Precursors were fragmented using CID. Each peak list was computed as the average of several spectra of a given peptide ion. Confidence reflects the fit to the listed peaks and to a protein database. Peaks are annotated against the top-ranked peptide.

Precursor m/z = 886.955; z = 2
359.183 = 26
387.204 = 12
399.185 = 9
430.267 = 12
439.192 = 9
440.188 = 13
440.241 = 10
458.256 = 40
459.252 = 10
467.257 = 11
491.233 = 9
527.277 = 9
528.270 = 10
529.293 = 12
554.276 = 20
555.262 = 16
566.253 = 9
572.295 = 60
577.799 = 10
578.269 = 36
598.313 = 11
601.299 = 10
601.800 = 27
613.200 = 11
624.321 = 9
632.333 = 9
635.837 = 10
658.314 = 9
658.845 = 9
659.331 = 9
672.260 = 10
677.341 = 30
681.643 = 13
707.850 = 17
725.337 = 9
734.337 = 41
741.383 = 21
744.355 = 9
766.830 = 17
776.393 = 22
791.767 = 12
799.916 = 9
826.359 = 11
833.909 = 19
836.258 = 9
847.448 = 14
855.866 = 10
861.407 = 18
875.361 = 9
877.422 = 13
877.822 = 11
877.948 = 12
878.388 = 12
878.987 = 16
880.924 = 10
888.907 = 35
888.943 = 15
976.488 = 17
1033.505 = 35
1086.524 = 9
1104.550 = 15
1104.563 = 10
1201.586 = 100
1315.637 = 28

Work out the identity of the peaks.
491.233 y(4), 578.269 y(5) +S, 677.341 y(6) +V, 776.393 y(7) +V, 847.448 y(8) +A, 976.488 y(9) +E, 1033.505 y(10) +G, 1104.550 y(11) +A, 1201.586 y(12) +P, 601.299 y(12)++, 1315.637 y(13) +N, 658.314 y(13)++, 707.850 y(14)++ +V, 799.916 y(16)++ +LA, 359.183 b(4), 458.256 b(5) +V, 572.295 b(6) +N, 659.331 y(6)-H2O, 1086.524 y(11)-H2O, 440.241 b(5)-H2O, 554.276 b(6)-H2O, 555.262 b(6)-NH3, 430.267 a(5), 877.948 precursor-H2O++, 459.252 b(5) M+1

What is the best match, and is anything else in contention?
SSLAVNPAGEAVVSSEQK
Assignment confidence: 0.99